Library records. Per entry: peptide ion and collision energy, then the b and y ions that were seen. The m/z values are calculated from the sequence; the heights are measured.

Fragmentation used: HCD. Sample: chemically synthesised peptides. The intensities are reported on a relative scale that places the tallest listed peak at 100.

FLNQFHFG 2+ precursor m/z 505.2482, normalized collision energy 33
    '360.1666': 100 "y3"
    '749.3365': 92 "y6"
    '261.1598': 37 "b2"
    '507.2350': 33 "y4"
    '862.4206': 26 "y7"
    '223.1077': 15 "y2"
    '635.2936': 13 "y5"
    '787.3886': 12 "b6"
    '375.2027': 6 "b3"
    '503.2613': 4 "b4"
    '650.3297': 2 "b5"

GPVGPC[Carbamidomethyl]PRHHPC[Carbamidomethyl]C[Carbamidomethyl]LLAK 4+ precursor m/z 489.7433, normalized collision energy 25
    '568.2786': 100 "y9++"
    '601.2972': 92 "y15+++"
    '549.2673': 24 "y13+++"
    '431.2197': 21 "y7++"
    '155.0815': 19 "b2"
    '548.2669': 8 "b10++"
    '254.1499': 5 "b3"
    '861.4321': 5 "y7"
    '311.1714': 3 "b4"
    '147.1128': 2 "y1"
    '499.7491': 2 "y8++"
    '694.8555': 2 "y11++"
    '633.6481': 1 "y16+++"
    '813.3660': 1 "b14++"
    '823.3973': 1 "y13++"

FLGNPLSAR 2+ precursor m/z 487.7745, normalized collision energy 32
    '714.3893': 100 "y7"
    '543.3250': 65 "y5"
    '261.1598': 26 "b2"
    '272.1661': 14 "y5++"
    '657.3679': 10 "y6"
    '827.4734': 10 "y8"
    '333.1881': 8 "y3"
    '318.1812': 7 "b3"
    '175.1190': 6 "y1"
    '446.2722': 5 "y4"
    '432.2242': 3 "b4"
    '246.1561': 2 "y2"
    '329.1876': 2 "y6++"

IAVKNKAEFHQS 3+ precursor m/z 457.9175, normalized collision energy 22
    '594.3120': 100 "y10++"
    '629.8306': 92 "y11++"
    '569.8220': 67 "b10++"
    '185.1284': 25 "b2"
    '544.7778': 25 "y9++"
    '234.1084': 17 "y2"
    '647.2784': 8 "y5"

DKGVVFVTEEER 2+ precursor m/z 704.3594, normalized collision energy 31
    '1008.4996': 100 "y8"
    '909.4312': 93 "y7"
    '1164.5895': 62 "y10"
    '762.3629': 32 "y6"
    '663.2944': 29 "y5"
    '400.2191': 28 "b4"
    '244.1292': 21 "b2"
    '499.2875': 17 "b5"
    '301.1506': 16 "b3"
    '1107.5681': 16 "y9"
    '304.1616': 15 "y2"
    '646.8459': 13 "y11++"
    '175.1190': 11 "y1"
    '433.2041': 7 "y3"
    '646.3559': 6 "b6"
    '562.2467': 5 "y4"
    '745.4243': 4 "b7"

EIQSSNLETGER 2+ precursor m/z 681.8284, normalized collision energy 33
    '992.4644': 100 "y9"
    '462.2307': 59 "y4"
    '591.2733': 53 "y5"
    '905.4323': 47 "y8"
    '1120.5229': 38 "y10"
    '818.4003': 35 "y7"
    '704.3574': 28 "y6"
    '361.1830': 24 "y3"
    '175.1190': 19 "y1"
    '243.1339': 14 "b2"
    '371.1925': 10 "b3"
    '304.1616': 4 "y2"
    '458.2245': 3 "b4"
    '560.7651': 3 "y10++"
    '659.2995': 1 "b6"

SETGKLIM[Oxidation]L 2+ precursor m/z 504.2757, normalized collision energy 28
    '791.4695': 100 "y7"
    '217.0819': 70 "b2"
    '279.1373': 27 "y2"
    '690.4219': 25 "y6"
    '729.4141': 16 "b7"
    '132.1019': 10 "y1"
    '876.4495': 10 "b8"
    '616.3301': 9 "b6"
    '318.1296': 6 "b3"
    '392.2214': 6 "y3"
    '438.7284': 5 "b8++"
    '633.4004': 4 "y5"
    '505.3054': 3 "y4"
    '396.2384': 2 "y7++"
    '503.2460': 2 "b5"
    '365.2107': 1 "b7++"
    '375.1510': 1 "b4"

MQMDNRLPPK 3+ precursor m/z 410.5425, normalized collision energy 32
    '341.2183': 100 "y3"
    '244.1656': 68 "y2"
    '362.7269': 36 "y6++"
    '260.1064': 32 "b2"
    '485.7606': 32 "y8++"
    '147.1128': 23 "y1"
    '839.4734': 22 "y7"
    '388.6625': 13 "b6++"
    '420.2403': 9 "y7++"
    '549.7899': 7 "y9++"
    '970.5139': 6 "y8"
    '171.1128': 5 "y3++"
    '445.2046': 4 "b7++"
    '454.3024': 4 "y4"
    '610.4035': 4 "y5"
    '776.3178': 4 "b6"
    '391.1468': 2 "b3"
    '889.4019': 2 "b7"